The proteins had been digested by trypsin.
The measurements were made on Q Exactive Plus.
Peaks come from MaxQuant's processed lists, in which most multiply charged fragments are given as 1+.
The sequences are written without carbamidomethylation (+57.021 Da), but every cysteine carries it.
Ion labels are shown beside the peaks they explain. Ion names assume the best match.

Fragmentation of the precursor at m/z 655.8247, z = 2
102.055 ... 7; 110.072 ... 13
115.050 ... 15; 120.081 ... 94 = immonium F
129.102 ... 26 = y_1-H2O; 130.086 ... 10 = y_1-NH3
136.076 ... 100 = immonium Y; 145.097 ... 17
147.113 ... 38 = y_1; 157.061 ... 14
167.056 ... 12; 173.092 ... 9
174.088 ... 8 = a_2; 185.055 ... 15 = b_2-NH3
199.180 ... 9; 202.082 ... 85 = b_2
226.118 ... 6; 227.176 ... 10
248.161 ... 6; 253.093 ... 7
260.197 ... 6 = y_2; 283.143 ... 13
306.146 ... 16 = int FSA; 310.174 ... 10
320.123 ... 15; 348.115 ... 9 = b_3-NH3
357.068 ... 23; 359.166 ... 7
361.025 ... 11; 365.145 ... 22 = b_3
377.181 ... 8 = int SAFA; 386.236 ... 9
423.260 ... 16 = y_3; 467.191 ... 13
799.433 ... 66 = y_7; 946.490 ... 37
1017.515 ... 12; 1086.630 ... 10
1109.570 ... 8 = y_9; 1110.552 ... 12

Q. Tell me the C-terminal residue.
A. Lysine, symbol K.

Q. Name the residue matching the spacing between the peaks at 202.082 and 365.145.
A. For a gap of 163.063, the match is tyrosine (Y), with residue mass 163.063.

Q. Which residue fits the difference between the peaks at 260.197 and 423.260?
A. A gap of 163.063 fits tyrosine (Y), residue mass 163.063.

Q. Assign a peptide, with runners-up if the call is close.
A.
- SNYFSAFAYLK	0.99

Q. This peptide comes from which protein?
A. NTE family protein (SAMN05444388_10988, A0A1M5S1J3), residues 565 to 575 (other genes whose proteins hold it: 1).

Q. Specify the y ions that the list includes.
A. y1, y2, y3, y7 and y9.